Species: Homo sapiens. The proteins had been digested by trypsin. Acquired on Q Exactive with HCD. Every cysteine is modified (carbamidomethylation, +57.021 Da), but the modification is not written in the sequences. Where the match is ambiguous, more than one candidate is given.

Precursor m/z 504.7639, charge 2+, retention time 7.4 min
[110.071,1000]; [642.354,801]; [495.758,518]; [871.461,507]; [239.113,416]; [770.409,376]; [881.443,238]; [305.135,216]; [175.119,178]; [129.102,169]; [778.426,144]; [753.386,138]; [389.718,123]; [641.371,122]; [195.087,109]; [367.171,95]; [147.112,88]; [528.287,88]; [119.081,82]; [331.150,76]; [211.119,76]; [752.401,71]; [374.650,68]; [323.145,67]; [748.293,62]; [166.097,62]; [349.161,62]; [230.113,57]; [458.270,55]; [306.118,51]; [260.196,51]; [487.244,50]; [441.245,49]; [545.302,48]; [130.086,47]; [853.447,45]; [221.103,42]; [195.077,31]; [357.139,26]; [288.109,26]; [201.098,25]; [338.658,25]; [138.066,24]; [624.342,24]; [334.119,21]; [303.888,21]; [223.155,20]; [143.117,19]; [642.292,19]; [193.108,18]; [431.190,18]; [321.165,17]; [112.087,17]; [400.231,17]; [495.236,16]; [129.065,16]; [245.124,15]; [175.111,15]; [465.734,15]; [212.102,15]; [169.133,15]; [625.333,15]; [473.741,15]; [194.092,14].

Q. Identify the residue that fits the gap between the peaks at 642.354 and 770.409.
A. Spacing 128.055 -> glutamine (Q), residue mass 128.059.

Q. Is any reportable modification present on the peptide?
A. None.

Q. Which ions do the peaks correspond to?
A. 175.119: y1 +R, 458.270: y4 +PVS, 545.302: y5 +S, 642.354: y6 +P, 770.409: y7 +Q, 871.461: y8 +T, 239.113: b2 +HT, 367.171: b3 +Q, 245.124: y2-NH3, 441.245: y4-NH3, 624.342: y6-H2O, 625.333: y6-NH3, 752.401: y7-H2O, 753.386: y7-NH3, 853.447: y8-H2O, 221.103: b2-H2O, 349.161: b3-H2O, 211.119: a2, 495.758: precursor-H2O^2, 212.102: int TQ-H2O, 230.113: int TQ, 110.071: imm(H), 112.087: imm(R-NH3)

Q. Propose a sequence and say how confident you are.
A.
1. HTQPSPVSR	99%

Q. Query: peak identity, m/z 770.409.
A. m/z 770.409 is y7: the last 7 residues (QPSPVSR), charge 1+.